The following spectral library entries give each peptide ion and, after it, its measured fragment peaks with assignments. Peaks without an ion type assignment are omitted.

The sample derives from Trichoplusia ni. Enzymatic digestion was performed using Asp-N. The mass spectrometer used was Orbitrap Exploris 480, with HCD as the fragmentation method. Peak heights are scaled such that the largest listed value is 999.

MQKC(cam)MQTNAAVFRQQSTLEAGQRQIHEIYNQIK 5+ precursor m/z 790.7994
129.103	554	y1-H2O+
133.044	145	imm. C(cam)
136.076	204	imm. Y
147.113	211	y1+
260.107	498	b2+
548.232	248	b4+
566.645	156	y14+++
665.365	253	y5+
778.449	252	y6+
787.400	355	parent-NH3^5
794.391	234	b21+++
849.456	280	y14++
890.465	125	y7-NH3+
907.491	243	y7+
913.987	272	y15++
929.496	562	y23+++
953.176	434	y24+++
953.508	999	y24+++ iso1
970.513	184	y16++
976.856	255	y25+++
977.188	691	y25+++ iso1
1014.864	267	y26+++
1044.534	159	y8+
1048.557	290	y27+++
1091.239	206	y28+++
Match probability: 99%

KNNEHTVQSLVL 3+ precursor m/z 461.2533
132.102	999	y1+
198.087	93	int. QS-H2O
216.099	82	int. QS
228.134	94	int. VQ
231.171	146	y2+
362.672	127	b6++
412.209	173	b7++
467.726	147	b8-NH3++
476.237	350	b8++
510.747	678	b9-H2O++
519.753	549	b9++
623.292	133	b5+
706.326	84	b6-H2O+
724.335	110	b6+
823.406	178	b7+
1020.494	116	b9-H2O+
Match probability: 99%

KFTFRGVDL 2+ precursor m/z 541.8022
120.081	325	imm. F
132.102	75	y1+
247.128	56	y2+
258.160	72	b2-H2O+
259.145	82	b2-NH3+
276.170	85	b2+
476.255	140	b8++
524.292	56	b4+
533.292	124	parent-NH3++
552.291	60	int. FTFR
706.385	234	y6+
807.435	904	y7+
936.494	136	y8-H2O+
954.504	999	y8+
Match probability: 99%

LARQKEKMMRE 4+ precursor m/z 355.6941
148.061	15	y1+
157.134	26	a2+
228.145	50	int. AR
287.135	18	y2-NH3+
304.162	39	y2+
339.156	19	y5-NH3++
347.672	41	y5++
351.438	28	parent-NH3++++
351.687	20	parent-NH3++++ iso1
403.189	26	y6-H2O++
412.194	18	y6++
412.549	74	y9+++
435.202	228	y3+
436.229	999	y10+++
469.285	16	b4+
484.299	98	int. ARQK
531.760	20	y8-NH3++
566.243	327	y4+
609.810	14	y9-NH3++
677.315	18	y5-NH3+
694.338	156	y5+
823.380	41	y6+
Match probability: 99%

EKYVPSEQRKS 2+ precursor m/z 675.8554
136.076	27	imm. Y
235.144	35	int. YV-CO
240.135	181	b2-H2O+
258.145	157	b2+
263.139	20	int. YV
391.234	47	int. KYV
403.199	113	b3-H2O+
416.221	64	y7++
421.209	203	b3+
492.281	28	a4+
502.268	59	b4-H2O+
518.306	35	y4+
520.278	124	b4+
547.283	20	y9++
611.334	31	y10++
666.850	51	parent-H2O++
726.392	74	int. PSEQRK
734.374	24	y6+
813.424	20	y7-H2O+
814.407	41	y7-NH3+
831.433	999	y7+
930.495	160	y8+
1093.565	222	y9+
Match probability: 99%

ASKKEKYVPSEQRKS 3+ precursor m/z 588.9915
131.082	54	a2+
136.076	80	imm. Y
159.077	43	b2+
216.134	61	y2-H2O+
386.239	51	int. KKE
409.232	94	b7-H2O++
416.220	519	y7++
418.235	86	b7++
458.767	58	b8-H2O++
467.772	261	b8++
518.305	83	y4+
544.310	40	b5+
565.313	59	y14+++
583.322	38	parent-NH3+++
647.348	97	y5+
672.406	53	b6+
726.389	76	int. PSEQRK
734.381	230	y6+
739.901	67	y12++
803.953	41	y13++
813.425	57	y7-H2O+
814.408	39	y7-NH3+
817.459	51	b7-H2O+
831.433	999	y7+
835.469	62	b7+
916.530	46	b8-H2O+
930.502	58	y8+
934.537	141	b8+
Match probability: 99%